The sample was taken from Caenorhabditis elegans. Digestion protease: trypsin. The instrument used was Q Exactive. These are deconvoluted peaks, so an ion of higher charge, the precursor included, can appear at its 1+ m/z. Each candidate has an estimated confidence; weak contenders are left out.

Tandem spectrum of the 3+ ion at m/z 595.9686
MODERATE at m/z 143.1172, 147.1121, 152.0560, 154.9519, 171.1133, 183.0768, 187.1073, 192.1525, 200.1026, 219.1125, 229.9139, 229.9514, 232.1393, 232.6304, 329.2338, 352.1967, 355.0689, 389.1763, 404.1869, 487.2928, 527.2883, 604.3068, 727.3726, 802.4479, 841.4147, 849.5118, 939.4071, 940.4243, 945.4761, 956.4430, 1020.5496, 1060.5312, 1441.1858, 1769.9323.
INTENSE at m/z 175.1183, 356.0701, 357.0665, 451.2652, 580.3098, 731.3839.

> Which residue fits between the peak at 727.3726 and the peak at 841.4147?
Subtraction gives 114.0421, which matches the residue mass of asparagine (N) (114.0429).

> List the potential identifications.
LREQFGVDNFEYLR
Chance of being right: 0.99

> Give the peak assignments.
175.1183 [y1], 451.2652 [y3], 527.2883 [b4], 580.3098 [y4], 727.3726 [y5], 731.3839 [b6], 841.4147 [y6], 939.4071 [y7-NH3], 945.4761 [b8], 956.4430 [y7]

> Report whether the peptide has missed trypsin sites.
The peptide has 1, after R2.

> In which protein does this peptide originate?
1-phosphatidylinositol-5-phosphate 4-kinase (ppk-2, Q9BL73), residues 95 to 108.

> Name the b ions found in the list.
b4, b6 and b8.